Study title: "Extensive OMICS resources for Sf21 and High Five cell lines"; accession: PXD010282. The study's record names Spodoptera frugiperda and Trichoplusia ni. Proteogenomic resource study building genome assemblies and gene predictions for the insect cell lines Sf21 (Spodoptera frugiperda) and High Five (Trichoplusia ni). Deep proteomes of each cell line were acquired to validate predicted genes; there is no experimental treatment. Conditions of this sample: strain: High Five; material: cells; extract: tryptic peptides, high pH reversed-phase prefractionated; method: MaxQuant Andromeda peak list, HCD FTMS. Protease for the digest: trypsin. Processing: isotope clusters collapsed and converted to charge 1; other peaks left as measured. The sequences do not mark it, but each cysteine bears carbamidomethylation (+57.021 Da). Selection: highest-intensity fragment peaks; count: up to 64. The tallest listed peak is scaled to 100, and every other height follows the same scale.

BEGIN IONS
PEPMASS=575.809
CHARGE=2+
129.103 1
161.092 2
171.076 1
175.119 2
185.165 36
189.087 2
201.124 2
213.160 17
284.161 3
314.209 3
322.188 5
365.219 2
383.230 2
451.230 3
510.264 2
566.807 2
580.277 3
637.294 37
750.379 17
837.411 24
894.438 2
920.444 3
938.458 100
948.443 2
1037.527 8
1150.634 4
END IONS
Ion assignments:
938.46	y8
637.29	y5
185.17	a2
837.41	y7
750.38	y6
213.16	b2
1037.53	y9
322.19	y2
920.44	y8-H2O
451.23	y3
314.21	b3
580.28	y4
383.23	b4-H2O
175.12	y1
201.12	int. VT
566.81	prec-H2O++
161.09	int. TS-CO
189.09	int. TS
510.26	y9-H2O++
171.08	int. TS-H2O
Possible identities:
* LVTSLGEEFR (confidence 99%)
Chemical formula: C51H83N13O17 | Bond coverage: 9 of 9 | From protein: Exocyst complex component Sec8 (LOC113495324, A0A7E5VNP9) | Protein positions: 330-339 | Protein's organism: Trichoplusia ni | Measured neutral mass: 1149.603 Da | Order not shown by the fragments: none